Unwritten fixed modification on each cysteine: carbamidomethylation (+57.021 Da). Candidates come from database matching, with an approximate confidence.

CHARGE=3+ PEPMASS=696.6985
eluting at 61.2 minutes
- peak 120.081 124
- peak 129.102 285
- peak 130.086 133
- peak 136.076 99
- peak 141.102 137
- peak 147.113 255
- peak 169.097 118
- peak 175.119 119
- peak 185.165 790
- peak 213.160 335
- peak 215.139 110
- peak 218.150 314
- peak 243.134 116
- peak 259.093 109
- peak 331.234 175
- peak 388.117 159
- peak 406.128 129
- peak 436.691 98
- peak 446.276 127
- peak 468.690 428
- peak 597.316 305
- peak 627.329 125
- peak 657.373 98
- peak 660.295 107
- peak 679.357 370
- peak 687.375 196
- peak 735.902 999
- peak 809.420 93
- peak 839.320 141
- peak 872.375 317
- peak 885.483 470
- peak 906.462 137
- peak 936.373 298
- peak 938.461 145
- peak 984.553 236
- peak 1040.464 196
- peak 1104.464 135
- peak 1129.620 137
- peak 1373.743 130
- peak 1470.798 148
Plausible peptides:
1. VLEEM(+15.99)PPFPERESSILAK, 90%
Modified residues: oxidation on M5
Molecular formula: C93H150N22O30S
Monoisotopic mass: 2087.0609 Da
Backbone bonds with an ion: 8 of 17
Matched peaks:
immonium F	120.081
y1-18	129.102
y1-17	130.086
y1	147.113
a2	185.165
b2	213.160
LE-28 internal	215.139
y2	218.150
LE internal	243.134
EE internal	259.093
y3	331.234
EEM(+15.99)-18 internal	388.117
EEM(+15.99) internal	406.128
PFPER internal	627.329
y12^2	687.375
y13^2	735.902
y14^2	809.420
y16-64^2	906.462
y16^2	938.461
y10	1129.620
y12	1373.743
y13	1470.798

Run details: Organism of origin: Homo sapiens. Conditions of this sample: clinical group: histologically normal; time: fetal; material: liver; extract: basic reversed-phase peptide fractionation; method: basic reversed-phase fractionation, LTQ Orbitrap Elite; fraction: 17. Fragmented using HCD.